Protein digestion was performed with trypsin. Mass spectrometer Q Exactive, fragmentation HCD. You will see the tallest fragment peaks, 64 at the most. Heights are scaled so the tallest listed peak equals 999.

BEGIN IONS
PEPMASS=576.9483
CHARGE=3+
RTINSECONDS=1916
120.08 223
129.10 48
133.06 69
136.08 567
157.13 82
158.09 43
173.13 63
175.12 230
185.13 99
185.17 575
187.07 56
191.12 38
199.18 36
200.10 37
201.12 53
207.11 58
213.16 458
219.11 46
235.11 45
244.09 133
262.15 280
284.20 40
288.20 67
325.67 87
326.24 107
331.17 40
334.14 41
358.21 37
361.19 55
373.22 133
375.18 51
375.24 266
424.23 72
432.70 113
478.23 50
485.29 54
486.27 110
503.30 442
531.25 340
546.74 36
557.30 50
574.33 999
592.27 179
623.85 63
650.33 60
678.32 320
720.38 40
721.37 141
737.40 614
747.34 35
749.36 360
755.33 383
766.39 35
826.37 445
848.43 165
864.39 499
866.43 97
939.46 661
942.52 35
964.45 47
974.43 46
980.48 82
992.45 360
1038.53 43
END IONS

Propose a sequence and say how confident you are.
SSRAEFADQYAQSIR - 99%

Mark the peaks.
- 120.08: F immonium
- 136.08: Y immonium
- 158.09: y1-NH3
- 173.13: internal SI-CO
- 175.12: y1
- 187.07: internal AD
- 191.12: internal FA-CO
- 200.10: internal AQ
- 201.12: internal SI
- 207.11: internal YA-CO
- 219.11: internal FA
- 235.11: internal YA
- 244.09: internal DQ
- 288.20: y2
- 331.17: b3
- 334.14: internal FAD
- 358.21: y3-NH3
- 375.18: b7++
- 375.24: y3
- 424.23: y7-H2O++
- 432.70: b8++
- 485.29: y4-H2O
- 486.27: y4-NH3
- 503.30: y4
- 531.25: b5
- 557.30: y5-NH3
- 574.33: y5
- 650.33: a6
- 678.32: b6
- 720.38: y6-NH3
- 721.37: a7
- 737.40: y6
- 749.36: b7
- 848.43: y7-NH3
- 864.39: b8
- 964.45: a9
- 974.43: b9-H2O
- 980.48: y8
- 992.45: b9

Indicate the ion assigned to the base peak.
Assignment for m/z 574.33: y5, i.e. the last 5 residues (AQSIR), charge 1+.

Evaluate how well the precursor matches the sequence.
The theoretical value, m/z 576.9482, yields a relative error of +0.2 ppm.

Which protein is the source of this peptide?
Flagellar hook protein FlgE (flgE-1, Q885A0, Pseudomonas syringae), residues 34 to 48.

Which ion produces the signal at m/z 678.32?
Peak at m/z 678.32, assigned b6: the first 6 residues (SSRAEF), charge 1+.